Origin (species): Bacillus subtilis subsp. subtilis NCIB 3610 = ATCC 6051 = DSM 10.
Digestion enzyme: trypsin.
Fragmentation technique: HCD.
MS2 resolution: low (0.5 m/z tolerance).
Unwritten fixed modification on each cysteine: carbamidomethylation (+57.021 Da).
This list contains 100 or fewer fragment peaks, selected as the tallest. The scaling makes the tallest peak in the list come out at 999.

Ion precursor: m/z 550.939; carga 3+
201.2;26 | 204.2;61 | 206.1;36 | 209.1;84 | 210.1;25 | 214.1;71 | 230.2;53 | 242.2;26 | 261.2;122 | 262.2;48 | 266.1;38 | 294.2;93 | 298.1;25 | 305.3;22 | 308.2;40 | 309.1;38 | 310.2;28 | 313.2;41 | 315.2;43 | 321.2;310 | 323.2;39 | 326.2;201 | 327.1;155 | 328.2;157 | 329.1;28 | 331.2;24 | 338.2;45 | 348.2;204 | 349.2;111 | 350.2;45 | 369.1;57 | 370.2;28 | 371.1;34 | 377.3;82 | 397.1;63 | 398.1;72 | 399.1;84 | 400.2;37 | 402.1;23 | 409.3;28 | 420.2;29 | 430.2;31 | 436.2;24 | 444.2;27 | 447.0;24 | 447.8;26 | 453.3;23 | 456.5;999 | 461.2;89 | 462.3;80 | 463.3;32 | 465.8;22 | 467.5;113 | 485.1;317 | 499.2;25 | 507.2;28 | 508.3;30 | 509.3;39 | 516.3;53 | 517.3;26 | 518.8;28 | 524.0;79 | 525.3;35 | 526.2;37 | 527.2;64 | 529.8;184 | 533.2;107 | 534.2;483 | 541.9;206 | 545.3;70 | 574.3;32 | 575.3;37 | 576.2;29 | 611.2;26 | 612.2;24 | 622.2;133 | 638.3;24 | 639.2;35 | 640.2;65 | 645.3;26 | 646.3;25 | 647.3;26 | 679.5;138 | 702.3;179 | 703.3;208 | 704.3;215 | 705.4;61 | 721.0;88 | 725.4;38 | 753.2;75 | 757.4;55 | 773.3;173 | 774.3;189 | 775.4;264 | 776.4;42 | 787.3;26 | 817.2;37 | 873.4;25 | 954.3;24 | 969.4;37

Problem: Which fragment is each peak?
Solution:
  294.2 y2
  323.2 b3
  436.2 b4
  533.2 b5-H2O
  534.2 b5-NH3
  541.9 y9-H2O(2+)
  622.2 b6
  679.5 b12(2+)
  703.3 b7-H2O

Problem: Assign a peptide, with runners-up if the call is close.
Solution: HGQLDAVIHRDDM(+15.99)K
Conf.: 0.98

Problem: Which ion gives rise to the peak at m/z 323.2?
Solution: m/z 323.2 corresponds to b3, i.e. the first 3 residues (HGQ), charge 1+.

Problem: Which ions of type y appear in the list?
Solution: y2.

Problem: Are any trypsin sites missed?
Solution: After R10; 1 in total.

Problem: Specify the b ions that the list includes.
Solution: b3, b4, b6 and b12.